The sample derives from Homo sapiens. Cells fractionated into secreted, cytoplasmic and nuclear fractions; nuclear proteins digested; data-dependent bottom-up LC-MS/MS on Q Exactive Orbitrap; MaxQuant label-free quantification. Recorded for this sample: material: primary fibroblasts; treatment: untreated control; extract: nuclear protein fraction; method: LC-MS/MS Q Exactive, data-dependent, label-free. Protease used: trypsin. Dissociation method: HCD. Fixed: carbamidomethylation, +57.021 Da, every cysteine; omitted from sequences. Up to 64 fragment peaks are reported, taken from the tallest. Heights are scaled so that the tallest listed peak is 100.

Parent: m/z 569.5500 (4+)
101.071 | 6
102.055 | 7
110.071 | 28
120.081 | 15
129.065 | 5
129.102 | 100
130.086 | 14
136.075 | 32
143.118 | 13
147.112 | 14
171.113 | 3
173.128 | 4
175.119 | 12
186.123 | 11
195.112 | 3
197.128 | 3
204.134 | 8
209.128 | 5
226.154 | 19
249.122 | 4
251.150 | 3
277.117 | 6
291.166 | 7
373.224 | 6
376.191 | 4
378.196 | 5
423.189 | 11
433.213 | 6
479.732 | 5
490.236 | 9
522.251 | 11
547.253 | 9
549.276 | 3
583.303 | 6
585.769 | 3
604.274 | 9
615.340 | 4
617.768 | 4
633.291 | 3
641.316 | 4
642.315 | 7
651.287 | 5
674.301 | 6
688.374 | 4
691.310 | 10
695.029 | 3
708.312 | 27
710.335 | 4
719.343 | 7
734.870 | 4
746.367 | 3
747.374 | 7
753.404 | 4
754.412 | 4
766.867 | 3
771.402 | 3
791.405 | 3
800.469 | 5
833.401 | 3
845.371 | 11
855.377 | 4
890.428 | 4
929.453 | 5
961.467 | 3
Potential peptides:
#1 KPKFELGKLM[Oxidation]ELHGEGSSSGK [0.99]
Chemical formula: C99H163N27O32S | Precursor error: +1.4 ppm | Bonds covered: 15 of 20 | Source protein: Small ribosomal subunit protein eS1 (RPS3A, P61247) | Protein positions: 220-240 | Precursor neutral mass: 2274.171 Da
Assignments: [(102.055, "E immonium"), (110.071, "H immonium"), (120.081, "F immonium"), (129.102, "y1-H2O"), (130.086, "y1-NH3"), (147.112, "y1"), (186.123, "y2-H2O"), (204.134, "y2"), (209.128, "b2-NH3"), (226.154, "b2"), (291.166, "y3"), (373.224, "int(PKF)"), (378.196, "y4"), (423.189, "y9++"), (479.732, "y10++"), (522.251, "y6"), (549.276, "y16+++"), (585.769, "y12-CH4SO++"), (617.768, "y12++"), (641.316, "y18+++"), (651.287, "y7"), (708.312, "y8"), (734.870, "y15-CH4SO++"), (766.867, "y15++"), (800.469, "b7"), (845.371, "y9"), (961.467, "y18++")]